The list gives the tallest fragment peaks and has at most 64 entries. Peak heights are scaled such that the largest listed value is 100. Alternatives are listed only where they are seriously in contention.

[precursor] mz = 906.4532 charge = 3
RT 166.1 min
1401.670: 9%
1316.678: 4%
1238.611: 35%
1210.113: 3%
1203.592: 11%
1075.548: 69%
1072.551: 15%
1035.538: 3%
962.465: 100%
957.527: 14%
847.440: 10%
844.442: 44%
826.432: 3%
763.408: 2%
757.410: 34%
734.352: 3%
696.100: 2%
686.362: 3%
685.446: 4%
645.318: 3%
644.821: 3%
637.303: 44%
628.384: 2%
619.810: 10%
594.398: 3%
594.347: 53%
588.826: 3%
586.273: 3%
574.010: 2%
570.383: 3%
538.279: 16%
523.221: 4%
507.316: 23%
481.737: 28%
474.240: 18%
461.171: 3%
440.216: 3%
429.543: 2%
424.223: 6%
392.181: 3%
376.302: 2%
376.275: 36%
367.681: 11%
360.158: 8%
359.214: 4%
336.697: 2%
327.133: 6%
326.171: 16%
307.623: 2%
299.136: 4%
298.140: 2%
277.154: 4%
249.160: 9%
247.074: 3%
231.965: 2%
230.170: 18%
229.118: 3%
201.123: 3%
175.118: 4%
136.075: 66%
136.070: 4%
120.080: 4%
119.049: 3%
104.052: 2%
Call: [TMT6plex]-EDYPIDLYYLMDLSYSMK[TMT6plex] (near certain)
Modified residues: a TMT 6/10/11-plex tag on the N-terminus and a TMT 6/10/11-plex tag on K18
Share of listed intensity explained: 83%
Cleavages seen: 17 of 17
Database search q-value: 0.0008
Source protein: Integrin beta-1 (ITGB1, P53713)
Protein's organism: Felis catus
Measured neutral mass: 2716.338 Da
Residues the ladder does not order: none
Fragment ions:
1401.670: 9% [b9]
1316.678: 4% [y9]
1238.611: 35% [b8]
1210.113: 3% [?]
1203.592: 11% [y8]
1075.548: 69% [b7]
1072.551: 15% [y7]
1035.538: 3% [?]
962.465: 100% [b6]
957.527: 14% [y6]
847.440: 10% [b5]
844.442: 44% [y5]
826.432: 3% [y5-H2O]
763.408: 2% [?]
757.410: 34% [y4]
734.352: 3% [b4]
696.100: 2% [?]
686.362: 3% [?]
685.446: 4% [?]
645.318: 3% [?]
644.821: 3% [?]
637.303: 44% [b3]
628.384: 2% [?]
619.810: 10% [?]
594.398: 3% [?]
594.347: 53% [y3]
588.826: 3% [?]
586.273: 3% [?]
574.010: 2% [?]
570.383: 3% [?]
538.279: 16% [?]
523.221: 4% [YLMD internal]
507.316: 23% [y2]
481.737: 28% [?]
474.240: 18% [b2]
461.171: 3% [?]
440.216: 3% [LYY internal]
429.543: 2% [?]
424.223: 6% [?]
392.181: 3% [DLY internal]
376.302: 2% [?]
376.275: 36% [y1]
367.681: 11% [?]
360.158: 8% [LMD internal]
359.214: 4% [b1]
336.697: 2% [?]
327.133: 6% [YY internal]
326.171: 16% [PID internal]
307.623: 2% [?]
299.136: 4% [YY-CO internal]
298.140: 2% [?]
277.154: 4% [LY internal]
249.160: 9% [LY-CO internal]
247.074: 3% [MD internal]
231.965: 2% [?]
230.170: 18% [whole tag]
229.118: 3% [ID internal]
201.123: 3% [LS internal]
175.118: 4% [?]
136.075: 66% [imm. Y]
136.070: 4% [?]
120.080: 4% [?]
119.049: 3% [?]
104.052: 2% [imm. M]

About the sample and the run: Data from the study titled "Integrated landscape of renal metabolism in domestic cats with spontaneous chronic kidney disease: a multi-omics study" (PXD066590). The origin of the sample is Felis catus. Sample conditions: material: kidney cortex. The digesting enzyme was trypsin. Source instrument: Orbitrap Fusion Lumos.